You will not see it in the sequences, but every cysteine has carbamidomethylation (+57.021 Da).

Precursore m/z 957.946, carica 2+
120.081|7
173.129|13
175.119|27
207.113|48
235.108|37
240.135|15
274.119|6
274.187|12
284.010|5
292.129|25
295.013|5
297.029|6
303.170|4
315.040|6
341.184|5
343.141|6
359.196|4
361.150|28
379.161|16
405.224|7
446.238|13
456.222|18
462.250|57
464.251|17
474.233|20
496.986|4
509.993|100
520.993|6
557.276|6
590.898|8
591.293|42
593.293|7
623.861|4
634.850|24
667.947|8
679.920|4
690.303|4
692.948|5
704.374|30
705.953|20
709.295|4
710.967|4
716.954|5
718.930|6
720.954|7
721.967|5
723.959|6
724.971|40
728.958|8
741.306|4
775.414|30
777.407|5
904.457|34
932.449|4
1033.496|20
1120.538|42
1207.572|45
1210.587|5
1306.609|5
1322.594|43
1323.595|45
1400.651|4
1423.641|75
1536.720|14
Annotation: 175.119: y1+ +R | 274.187: y2+ +V | 405.224: y3+ +M | 462.250: y4+ +G | 591.293: y5+ +E | 704.374: y6+ +L | 775.414: y7+ +A | 904.457: y8+ +E | 1033.496: y9+ +E | 1120.538: y10+ +S | 1207.572: y11+ +S | 1322.594: y12+ +D | 1423.641: y13+ +T | 1536.720: y14+ +L | 235.108: b2+ +SF | 292.129: b3+ +G | 379.161: b4+ +S | 593.293: b6+ +LT | 274.119: b3-H2O+ | 361.150: b4-H2O+ | 474.233: b5-H2O+ | 690.303: b7-H2O+ | 207.113: a2+ | 359.196: internal-GSLT | 120.081: Imm-F | 1323.595: y12+ M+1
Hits: {"SFGSLTDSSEEALEGMVR": "99%"}
Chemical formula: C79H127N21O32S
Intensity explained: 64%
From protein: Connector enhancer of kinase suppressor of ras 1 (CNKSR1, Q969H4)
Residues: 565-582
Protein's organism: Homo sapiens
Measured neutral mass: 1913.877 Da
Residues the ladder does not order: S1-F2

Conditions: Organism: Homo sapiens. Fragment ions were generated by HCD.